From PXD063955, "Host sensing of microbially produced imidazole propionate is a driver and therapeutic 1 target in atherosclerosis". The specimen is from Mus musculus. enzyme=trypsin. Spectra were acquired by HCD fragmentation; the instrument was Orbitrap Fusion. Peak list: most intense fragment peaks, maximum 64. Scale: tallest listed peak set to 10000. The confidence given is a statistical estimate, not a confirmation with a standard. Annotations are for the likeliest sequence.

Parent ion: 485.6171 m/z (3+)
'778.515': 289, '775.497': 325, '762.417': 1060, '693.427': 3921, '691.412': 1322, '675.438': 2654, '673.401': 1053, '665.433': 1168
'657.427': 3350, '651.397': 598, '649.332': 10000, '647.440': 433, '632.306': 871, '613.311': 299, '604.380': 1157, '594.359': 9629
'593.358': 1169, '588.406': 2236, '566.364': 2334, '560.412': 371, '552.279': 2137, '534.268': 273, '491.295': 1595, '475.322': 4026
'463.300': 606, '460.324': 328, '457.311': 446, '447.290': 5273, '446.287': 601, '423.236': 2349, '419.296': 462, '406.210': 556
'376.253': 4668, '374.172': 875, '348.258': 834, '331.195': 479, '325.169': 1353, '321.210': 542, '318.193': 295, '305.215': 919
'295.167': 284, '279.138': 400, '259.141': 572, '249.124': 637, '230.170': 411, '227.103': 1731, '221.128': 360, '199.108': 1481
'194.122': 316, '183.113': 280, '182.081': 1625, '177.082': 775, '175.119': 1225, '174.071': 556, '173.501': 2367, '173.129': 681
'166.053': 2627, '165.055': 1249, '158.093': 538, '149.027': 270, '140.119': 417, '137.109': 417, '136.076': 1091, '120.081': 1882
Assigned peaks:
immonium F	120.081
y1-NH3	158.093
y1	175.119
internal PE-CO	199.108
internal FT-CO	221.128
internal PE	227.103
internal FT	249.124
y2-NH3	259.141
intact tag	305.215
y5^2	325.169
a1	348.258
internal PEF	374.172
b1	376.253
y3-NH3	406.210
a2	419.296
y3	423.236
b2	447.290
y4-H2O	534.268
y4	552.279
a3	566.364
b3	594.359
y5-NH3	632.306
y5	649.332
a4	665.433
b4	693.427
y6	762.417
Ranking: {"[TMTpro]-AAFVLPEFTR": "99%"}
Elemental formula: C63[13C]7H108N14[15N]2O17
Precursor error: +2.8 ppm
Matched intensity: 60%
Cleavages seen: 8 of 9
Source protein: Spermidine synthase (Srm, Q64674)
Position in protein: 286-295
Organism: Mus musculus
Residues whose order the peaks leave open: F8-T9